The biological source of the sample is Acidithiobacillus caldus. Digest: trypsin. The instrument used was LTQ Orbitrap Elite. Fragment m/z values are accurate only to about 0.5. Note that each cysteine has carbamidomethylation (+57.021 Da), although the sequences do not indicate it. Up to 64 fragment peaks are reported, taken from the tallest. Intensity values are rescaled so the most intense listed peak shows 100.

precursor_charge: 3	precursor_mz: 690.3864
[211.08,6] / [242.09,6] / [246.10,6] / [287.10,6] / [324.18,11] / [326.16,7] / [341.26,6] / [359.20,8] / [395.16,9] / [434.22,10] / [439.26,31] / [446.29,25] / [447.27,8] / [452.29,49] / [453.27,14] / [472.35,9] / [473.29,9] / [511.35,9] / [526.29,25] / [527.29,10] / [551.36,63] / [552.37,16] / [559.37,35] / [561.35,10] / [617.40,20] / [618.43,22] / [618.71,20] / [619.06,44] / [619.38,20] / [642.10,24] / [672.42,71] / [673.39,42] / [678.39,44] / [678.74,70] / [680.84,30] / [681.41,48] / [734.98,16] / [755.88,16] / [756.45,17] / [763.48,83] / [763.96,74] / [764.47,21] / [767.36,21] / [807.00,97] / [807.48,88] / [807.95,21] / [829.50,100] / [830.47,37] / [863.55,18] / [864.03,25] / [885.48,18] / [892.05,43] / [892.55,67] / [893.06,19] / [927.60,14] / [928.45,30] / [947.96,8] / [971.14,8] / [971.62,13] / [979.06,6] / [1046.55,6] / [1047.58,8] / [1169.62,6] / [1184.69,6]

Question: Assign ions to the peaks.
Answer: 246.10 -> y2 +AR | 359.20 -> y3 +L | 446.29 -> y4 +S | 559.37 -> y5 +L | 672.42 -> y6 +L | 1184.69 -> y12 | 734.98 -> y15^2+ +GAR | 763.48 -> y16^2+ +G | 807.00 -> y17^2+ +S | 863.55 -> y18^2+ +L | 892.05 -> y19^2+ +G | 971.14 -> y21^2+ +GT | 287.10 -> b4 | 885.48 -> b11 | 755.88 -> b18^2+ | 947.96 -> b22^2+ | 341.26 -> y3-18 | 326.16 -> b5-18 | 439.26 -> b6-18 | 434.22 -> b11-18^2+ | 526.29 -> b7-18 or b13-18^2+ | 447.27 -> y4 13C

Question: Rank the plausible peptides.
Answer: GAGTGLSGGARPSTGAVLLSLAR
Estimated confidence: 0.99

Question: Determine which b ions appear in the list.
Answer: b4, b11, b18 and b22.